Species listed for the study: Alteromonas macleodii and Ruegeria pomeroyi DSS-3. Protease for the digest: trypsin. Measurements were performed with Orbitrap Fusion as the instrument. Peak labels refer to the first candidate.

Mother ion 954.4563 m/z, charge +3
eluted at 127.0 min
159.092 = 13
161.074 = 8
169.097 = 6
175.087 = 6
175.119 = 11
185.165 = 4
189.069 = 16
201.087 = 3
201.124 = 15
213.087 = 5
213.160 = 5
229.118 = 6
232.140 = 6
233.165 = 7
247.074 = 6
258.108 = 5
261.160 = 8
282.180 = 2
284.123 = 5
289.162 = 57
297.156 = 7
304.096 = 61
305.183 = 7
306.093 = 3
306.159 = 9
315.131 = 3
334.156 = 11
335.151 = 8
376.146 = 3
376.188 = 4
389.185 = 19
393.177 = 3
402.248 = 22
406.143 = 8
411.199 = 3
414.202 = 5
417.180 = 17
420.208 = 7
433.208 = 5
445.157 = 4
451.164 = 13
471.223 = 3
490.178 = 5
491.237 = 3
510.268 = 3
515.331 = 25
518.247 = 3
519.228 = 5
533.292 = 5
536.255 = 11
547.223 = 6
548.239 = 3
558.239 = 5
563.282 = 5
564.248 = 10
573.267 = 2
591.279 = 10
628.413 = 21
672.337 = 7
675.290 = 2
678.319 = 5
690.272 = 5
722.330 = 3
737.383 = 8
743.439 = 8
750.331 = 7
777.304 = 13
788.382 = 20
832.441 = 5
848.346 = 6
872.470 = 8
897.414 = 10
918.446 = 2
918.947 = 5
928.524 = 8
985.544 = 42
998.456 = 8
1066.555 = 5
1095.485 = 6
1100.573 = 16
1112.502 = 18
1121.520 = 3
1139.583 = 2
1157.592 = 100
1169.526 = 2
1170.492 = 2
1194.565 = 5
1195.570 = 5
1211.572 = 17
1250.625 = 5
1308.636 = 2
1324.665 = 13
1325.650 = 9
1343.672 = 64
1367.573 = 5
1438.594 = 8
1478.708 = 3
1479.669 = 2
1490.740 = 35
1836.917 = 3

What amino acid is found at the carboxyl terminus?
That is lysine (K).

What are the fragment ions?
  201.087 b2
  201.124 y2-NH3
  258.108 b3
  305.183 y3
  420.208 y4
  533.292 y5
  548.239 y10-NH3 2+
  563.282 a6
  573.267 b6-H2O
  591.279 b6
  737.383 y7
  897.414 y8
  998.456 y9
  1095.485 y10-NH3
  1112.502 y10
  1211.572 y11
  1324.665 y12
  1367.573 b14

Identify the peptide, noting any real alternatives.
AEGYGISPDYAGADAVIVNTC[Carbamidomethyl]GFLDSAK [0.90]

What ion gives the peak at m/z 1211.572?
The identity of the m/z 1211.572 peak is y11: the last 11 residues (VNTCGFLDSAK), charge 1+.

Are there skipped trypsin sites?
It has none.